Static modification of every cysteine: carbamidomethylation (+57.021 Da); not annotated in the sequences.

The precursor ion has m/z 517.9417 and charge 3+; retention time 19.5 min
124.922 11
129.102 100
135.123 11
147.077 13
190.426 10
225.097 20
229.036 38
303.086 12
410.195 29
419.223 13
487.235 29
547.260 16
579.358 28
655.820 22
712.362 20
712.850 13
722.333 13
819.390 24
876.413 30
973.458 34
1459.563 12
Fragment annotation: y1 at 147.08 | SH internal at 225.10 | y8 2+ at 410.20 | y4 at 419.22 | y10 2+ at 487.24 | b5 at 579.36 | y13 2+ at 655.82 | y14 2+ at 712.36 | y7 at 722.33 | y8 at 819.39 | y9 at 876.41 | y10 at 973.46
Best match: KIISHPGPSSESKGQ, very strong, 99%
PTMs: none; Calculated monoisotopic mass: 1550.8053 Da; Intensity explained: 55%; Bond coverage: 8 of 14; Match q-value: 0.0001; Source protein: Protein piccolo (PCLO, Q9Y6V0); Protein's organism: Homo sapiens; Order taken from the database: I3-H5, S9-E11, S12-G14

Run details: Sample organism: Homo sapiens. Sarkosyl-insoluble pellets from frontal cortex of Alzheimer's disease brains were analysed by quantitative proteomics to measure amyloid-beta and tau peptides and their modifications. All runs are from AD brains; there is no control group. Recorded for this sample: material: frontal cortex; clinical group: Alzheimer's disease. Enzyme used for proteolysis: Lys-N. Acquisition details: instrument Orbitrap Eclipse, fragmentation HCD.